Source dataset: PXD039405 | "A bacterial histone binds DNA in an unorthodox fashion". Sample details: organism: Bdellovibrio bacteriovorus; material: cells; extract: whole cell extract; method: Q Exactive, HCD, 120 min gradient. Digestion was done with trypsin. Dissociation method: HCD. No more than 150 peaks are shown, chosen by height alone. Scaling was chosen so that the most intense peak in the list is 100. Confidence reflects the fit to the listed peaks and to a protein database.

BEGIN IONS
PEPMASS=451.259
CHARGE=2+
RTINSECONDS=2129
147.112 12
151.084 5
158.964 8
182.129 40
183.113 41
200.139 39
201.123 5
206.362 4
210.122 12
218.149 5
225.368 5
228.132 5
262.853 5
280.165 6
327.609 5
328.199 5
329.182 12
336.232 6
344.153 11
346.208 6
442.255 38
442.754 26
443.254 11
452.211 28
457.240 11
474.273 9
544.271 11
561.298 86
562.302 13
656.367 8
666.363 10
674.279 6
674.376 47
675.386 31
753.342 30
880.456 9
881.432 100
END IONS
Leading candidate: QVLSQQAK, 0.99
Mods: none
Elemental formula: C38H68N12O13
Calculated mass: 900.5029 Da
Share of listed intensity explained: 54%
From protein: ABC transporter ATP-binding protein (B9G79_01685, A0A1Z3ND26)
Protein positions: 219-226
Organism: Bdellovibrio bacteriovorus
Precursor neutral mass: 900.503 Da
Order not shown by the fragments: Q1-V2
Fragment ions:
m/z 147.11: y1
m/z 200.14: a2
m/z 201.12: y2-NH3
m/z 210.12: b2-H2O
m/z 218.15: y2
m/z 228.13: b2
m/z 328.20: y3-H2O
m/z 329.18: y3-NH3
m/z 344.15: SQQ internal
m/z 346.21: y3
m/z 442.26: p-H2O^2
m/z 442.75: p-H2O^2 M+1
m/z 443.25: p-H2O^2 M+2
m/z 457.24: y4-NH3
m/z 474.27: y4
m/z 544.27: y5-NH3
m/z 561.30: y5
m/z 562.30: y5 M+1
m/z 656.37: y6-H2O
m/z 666.36: b6-H2O
m/z 674.38: y6